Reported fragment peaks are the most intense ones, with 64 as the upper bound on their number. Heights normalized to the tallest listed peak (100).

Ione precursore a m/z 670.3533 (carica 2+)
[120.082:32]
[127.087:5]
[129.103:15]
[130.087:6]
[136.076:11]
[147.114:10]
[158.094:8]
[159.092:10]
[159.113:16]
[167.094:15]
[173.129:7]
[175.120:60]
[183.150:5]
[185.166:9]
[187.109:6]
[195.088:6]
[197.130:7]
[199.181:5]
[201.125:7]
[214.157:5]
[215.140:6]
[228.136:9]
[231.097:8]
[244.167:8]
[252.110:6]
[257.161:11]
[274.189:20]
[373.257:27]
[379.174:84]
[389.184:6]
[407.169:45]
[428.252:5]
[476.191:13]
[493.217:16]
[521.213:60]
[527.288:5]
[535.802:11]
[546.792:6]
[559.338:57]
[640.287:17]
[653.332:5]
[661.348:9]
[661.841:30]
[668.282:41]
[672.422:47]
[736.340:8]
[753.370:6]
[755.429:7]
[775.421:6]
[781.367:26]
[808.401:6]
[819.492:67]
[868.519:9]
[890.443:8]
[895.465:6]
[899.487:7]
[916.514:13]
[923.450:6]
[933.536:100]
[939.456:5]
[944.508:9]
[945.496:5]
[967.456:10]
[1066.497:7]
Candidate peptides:
  [Gln->pyro-Glu]-QTGHNFLWVVR, 99%
Modifications: cyclisation to pyroglutamate on the N-terminus; Elemental formula: C63H90N18O15; Theoretical neutral mass: 1338.6833 Da; Error: +6.5 ppm; Backbone bonds with an ion: 8 of 10; Observed mass: 1338.692 Da; Stretches of unproven order: Q1-G3
Annotated peaks: y7 (933.54), a4 (379.17), y6 (819.49), b5 (521.21), y1 (175.12), y4 (559.34), y5 (672.42), b4 (407.17), b6 (668.28), Imm-F (120.08), precursor-17^2 (661.84), y3 (373.26), b7 (781.37), y2 (274.19), a6 (640.29), a5 (493.22), internal-GH-28 (167.09), y7-17 (916.51), y8^2 (535.80), y2-17 (257.16), Imm-W (159.09), b8 (967.46), precursor-18^2 (661.35), y1-17 (158.09), internal-HN (252.11), a7 (753.37), internal-GH (195.09), a8 (939.46), y8-17^2 (527.29)

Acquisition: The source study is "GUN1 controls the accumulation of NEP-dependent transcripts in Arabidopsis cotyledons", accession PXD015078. The specimen is from Arabidopsis thaliana. Experimental condition: strain: Col-0; genotype: wild type; material: seedlings (cotyledons); treatment: lincomycin; time: 6 days after sowing; extract: soluble protein fraction. Digest: trypsin. The instrument was Q Exactive.